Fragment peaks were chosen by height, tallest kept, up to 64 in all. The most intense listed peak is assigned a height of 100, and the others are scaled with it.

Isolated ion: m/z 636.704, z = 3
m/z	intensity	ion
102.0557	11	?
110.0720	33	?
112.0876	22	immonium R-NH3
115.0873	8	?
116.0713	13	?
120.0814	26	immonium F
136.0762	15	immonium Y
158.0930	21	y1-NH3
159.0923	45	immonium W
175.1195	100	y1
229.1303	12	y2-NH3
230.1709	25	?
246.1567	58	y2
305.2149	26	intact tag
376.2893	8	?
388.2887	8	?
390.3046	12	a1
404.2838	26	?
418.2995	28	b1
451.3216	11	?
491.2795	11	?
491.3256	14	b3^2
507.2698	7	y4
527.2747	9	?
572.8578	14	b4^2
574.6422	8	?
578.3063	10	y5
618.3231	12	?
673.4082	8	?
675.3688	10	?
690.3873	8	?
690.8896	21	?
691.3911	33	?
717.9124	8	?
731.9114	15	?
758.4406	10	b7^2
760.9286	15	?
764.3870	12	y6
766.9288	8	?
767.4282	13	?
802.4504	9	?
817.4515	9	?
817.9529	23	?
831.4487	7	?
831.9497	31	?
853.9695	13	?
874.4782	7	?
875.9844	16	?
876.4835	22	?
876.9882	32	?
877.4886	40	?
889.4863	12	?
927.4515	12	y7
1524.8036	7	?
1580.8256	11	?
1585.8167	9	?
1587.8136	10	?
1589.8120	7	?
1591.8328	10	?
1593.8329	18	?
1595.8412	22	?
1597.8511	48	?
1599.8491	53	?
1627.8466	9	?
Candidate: (tmtpro)-IMK(tmtpro)YWANFAR (confidence 0.99)
Calculated mass: 1907.0737 Da
Explained intensity: 37%
Bond coverage: 8 of 9
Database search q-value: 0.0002
Protein match: Pyrethroid hydrolase Ces2e (Ces2e, Q8BK48)
Location: 487-496
Protein's organism: Mus musculus
Residues the ladder does not order: M2-K3

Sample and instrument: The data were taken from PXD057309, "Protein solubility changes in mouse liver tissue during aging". Taxon: Mus musculus. Sample conditions: run type: fraction series; material: liver; fraction: 40. Proteins were subjected to digestion with trypsin. The spectra come from Orbitrap Exploris 480, and fragmentation was by HCD.